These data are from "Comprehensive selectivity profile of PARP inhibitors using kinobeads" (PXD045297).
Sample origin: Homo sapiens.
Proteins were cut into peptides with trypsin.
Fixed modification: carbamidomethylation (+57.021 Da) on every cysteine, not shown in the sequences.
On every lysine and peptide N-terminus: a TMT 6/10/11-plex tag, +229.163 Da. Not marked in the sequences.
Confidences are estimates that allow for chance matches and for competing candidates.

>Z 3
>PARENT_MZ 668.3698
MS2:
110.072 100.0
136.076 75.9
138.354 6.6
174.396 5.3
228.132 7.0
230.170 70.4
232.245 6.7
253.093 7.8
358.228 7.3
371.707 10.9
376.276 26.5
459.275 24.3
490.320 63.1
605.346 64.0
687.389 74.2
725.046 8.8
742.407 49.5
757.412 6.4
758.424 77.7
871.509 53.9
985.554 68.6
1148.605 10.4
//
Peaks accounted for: 110.072 imm(H), 136.076 imm(Y), 230.170 intact tag, 253.093 internal-HD, 358.228 b1, 371.707 y4++, 376.276 y1, 459.275 b2, 490.320 y2, 605.346 y3, 687.389 b4, 742.407 y4, 758.424 b5, 871.509 b6, 985.554 b7, 1148.605 b8
Proposed peptides:
  QTLDALNYLHDNK	99%
PTMs: only the fixed ones
Molecular formula: C83[13C]8H145N21[15N]2O27
Theoretical neutral mass: 2002.0889 Da
Mass error: -0.7 ppm
Intensity explained: 95%
Backbone bonds with an ion: 11 of 12
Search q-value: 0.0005
Protein's organism: Homo sapiens
Order taken from the database: L3-D4